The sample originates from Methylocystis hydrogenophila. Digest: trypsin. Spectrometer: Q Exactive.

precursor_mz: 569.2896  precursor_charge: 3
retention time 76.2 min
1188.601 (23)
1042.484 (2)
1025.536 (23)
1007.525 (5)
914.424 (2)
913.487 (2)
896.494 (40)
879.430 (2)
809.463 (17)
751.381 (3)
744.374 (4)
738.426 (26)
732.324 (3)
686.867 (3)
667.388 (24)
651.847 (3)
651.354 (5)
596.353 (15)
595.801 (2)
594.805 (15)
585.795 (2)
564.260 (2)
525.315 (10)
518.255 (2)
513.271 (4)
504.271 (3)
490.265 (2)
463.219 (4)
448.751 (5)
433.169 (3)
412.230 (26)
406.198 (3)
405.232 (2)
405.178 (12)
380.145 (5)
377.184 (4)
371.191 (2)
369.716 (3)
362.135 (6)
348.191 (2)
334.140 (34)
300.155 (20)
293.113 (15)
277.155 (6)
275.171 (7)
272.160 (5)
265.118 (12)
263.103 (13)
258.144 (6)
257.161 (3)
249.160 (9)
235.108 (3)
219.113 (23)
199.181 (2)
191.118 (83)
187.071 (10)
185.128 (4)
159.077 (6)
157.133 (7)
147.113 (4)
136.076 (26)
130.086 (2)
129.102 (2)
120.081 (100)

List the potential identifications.
AFDAIYESAAAAIHQK 99%

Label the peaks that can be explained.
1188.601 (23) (y(11))
1042.484 (2) (?)
1025.536 (23) (y(10))
1007.525 (5) (y(10)-H2O)
914.424 (2) (?)
913.487 (2) (?)
896.494 (40) (y(9))
879.430 (2) (?)
809.463 (17) (y(8))
751.381 (3) (?)
744.374 (4) (y(14)^2)
738.426 (26) (y(7))
732.324 (3) (?)
686.867 (3) (y(13)^2)
667.388 (24) (y(6))
651.847 (3) (?)
651.354 (5) (?)
596.353 (15) (y(5))
595.801 (2) (?)
594.805 (15) (y(11)^2)
585.795 (2) (y(11)-H2O^2)
564.260 (2) (?)
525.315 (10) (y(4))
518.255 (2) (?)
513.271 (4) (y(10)^2)
504.271 (3) (y(10)-H2O^2)
490.265 (2) (?)
463.219 (4) (int(DAIY))
448.751 (5) (y(9)^2)
433.169 (3) (?)
412.230 (26) (y(3))
406.198 (3) (int(IYE))
405.232 (2) (y(8)^2)
405.178 (12) (b(4))
380.145 (5) (int(YES))
377.184 (4) (a(4))
371.191 (2) (?)
369.716 (3) (y(7)^2)
362.135 (6) (int(YES-H2O))
348.191 (2) (int(AIY))
334.140 (34) (b(3))
300.155 (20) (int(DAI))
293.113 (15) (int(YE))
277.155 (6) (int(IY))
275.171 (7) (y(2))
272.160 (5) (?)
265.118 (12) (int(YE-CO))
263.103 (13) (int(FD))
258.144 (6) (y(2)-NH3)
257.161 (3) (y(2)-H2O)
249.160 (9) (int(IY-CO))
235.108 (3) (int(FD-CO))
219.113 (23) (b(2))
199.181 (2) (?)
191.118 (83) (a(2))
187.071 (10) (int(DA))
185.128 (4) (int(AI))
159.077 (6) (int(SA))
157.133 (7) (int(AI-CO))
147.113 (4) (y(1))
136.076 (26) (immonium Y)
130.086 (2) (y(1)-NH3)
129.102 (2) (y(1)-H2O)
120.081 (100) (immonium F)